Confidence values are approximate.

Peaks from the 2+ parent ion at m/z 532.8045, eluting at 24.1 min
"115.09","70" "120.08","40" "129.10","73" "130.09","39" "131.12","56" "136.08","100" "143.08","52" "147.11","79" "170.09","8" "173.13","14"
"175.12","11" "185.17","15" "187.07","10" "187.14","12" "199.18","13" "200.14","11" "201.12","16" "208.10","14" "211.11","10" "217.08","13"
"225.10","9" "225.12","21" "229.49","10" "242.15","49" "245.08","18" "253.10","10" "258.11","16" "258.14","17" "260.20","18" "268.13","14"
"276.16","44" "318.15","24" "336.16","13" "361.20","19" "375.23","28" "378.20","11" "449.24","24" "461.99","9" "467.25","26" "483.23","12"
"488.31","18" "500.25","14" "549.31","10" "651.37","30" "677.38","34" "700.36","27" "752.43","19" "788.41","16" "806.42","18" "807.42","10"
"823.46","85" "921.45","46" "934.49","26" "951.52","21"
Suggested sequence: IQATYLVEK, high
Elemental formula: C49H81N11O15 | Precursor mass error: +2.9 ppm | Share of listed intensity explained: 51% | Bonds covered: 7 of 8 | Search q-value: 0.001 | Observed mass: 1063.594 Da | Order not shown by the fragments: T4-Y5
Fragment matches: 147.11 y1 | 276.16 y2 | 375.23 y3 | 488.31 y4 | 752.43 y6 | 823.46 y7 | 951.52 y8 | 242.15 b2 | 129.10 y1-H2O | 130.09 y1-NH3 | 258.14 y2-H2O | 806.42 y7-NH3 | 934.49 y8-NH3 | 467.25 y8-H2O^2 | 225.12 b2-NH3 | 318.15 ATY-H2O internal | 336.16 ATY internal | 449.24 ATYL internal | 136.08 immonium Y

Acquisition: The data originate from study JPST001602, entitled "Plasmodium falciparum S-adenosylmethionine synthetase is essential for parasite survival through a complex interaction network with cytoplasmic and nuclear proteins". Conditions of this sample: organism: Plasmodium falciparum; strain: NF54; extract: streptavidin pull-down of biotinylated proteins; method: nanoLC-MS/MS Orbitrap Exploris 480 DDA positive mode. Protease: trypsin. The data were collected using HCD fragmentation.